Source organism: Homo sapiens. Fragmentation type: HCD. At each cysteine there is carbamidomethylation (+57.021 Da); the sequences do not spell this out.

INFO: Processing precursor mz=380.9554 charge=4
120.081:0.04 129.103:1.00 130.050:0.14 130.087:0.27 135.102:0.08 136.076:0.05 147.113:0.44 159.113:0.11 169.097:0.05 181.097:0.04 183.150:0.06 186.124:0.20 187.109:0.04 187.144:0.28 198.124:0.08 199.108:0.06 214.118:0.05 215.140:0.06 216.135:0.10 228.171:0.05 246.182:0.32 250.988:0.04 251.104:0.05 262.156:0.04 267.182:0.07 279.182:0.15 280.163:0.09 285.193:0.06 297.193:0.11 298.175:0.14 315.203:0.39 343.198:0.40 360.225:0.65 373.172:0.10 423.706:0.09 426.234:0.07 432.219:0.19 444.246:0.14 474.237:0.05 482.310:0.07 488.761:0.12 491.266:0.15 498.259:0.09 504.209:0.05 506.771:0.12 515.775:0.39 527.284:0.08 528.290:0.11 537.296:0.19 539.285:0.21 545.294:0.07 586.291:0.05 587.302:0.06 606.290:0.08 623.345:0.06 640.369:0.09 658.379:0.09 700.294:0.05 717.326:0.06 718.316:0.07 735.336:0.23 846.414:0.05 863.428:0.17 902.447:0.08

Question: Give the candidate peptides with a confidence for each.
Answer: KSVETIKEDMNVK
How sure: confident, 99%

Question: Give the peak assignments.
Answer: 147.113 [y1], 246.182 [y2], 360.225 [y3], 491.266 [y4], 606.290 [y5], 735.336 [y6], 863.428 [y7], 432.219 [y7++], 488.761 [y8++], 539.285 [y9++], 216.135 [b2], 315.203 [b3], 444.246 [b4], 545.294 [b5], 658.379 [b6], 515.775 [b9++], 129.103 [y1-H2O], 130.087 [y1-NH3], 228.171 [y2-H2O], 343.198 [y3-NH3], 474.237 [y4-NH3], 717.326 [y6-H2O], 718.316 [y6-NH3], 423.706 [y7-NH3++], 198.124 [b2-H2O], 199.108 [b2-NH3], 297.193 [b3-H2O], 298.175 [b3-NH3], 426.234 [b4-H2O], 527.284 [b5-H2O], 640.369 [b6-H2O], 506.771 [b9-H2O++], 159.113 [internal SV-CO], 169.097 [internal SV-H2O], 186.124 [internal NV-CO], 187.109 [internal SV], 187.144 [internal TI-CO], 214.118 [internal NV], 215.140 [internal TI], 373.172 [internal KED], 504.209 [internal KEDM]

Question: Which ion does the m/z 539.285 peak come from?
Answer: m/z 539.285 = y9++; the last 9 residues (TIKEDMNVK), charge 2+.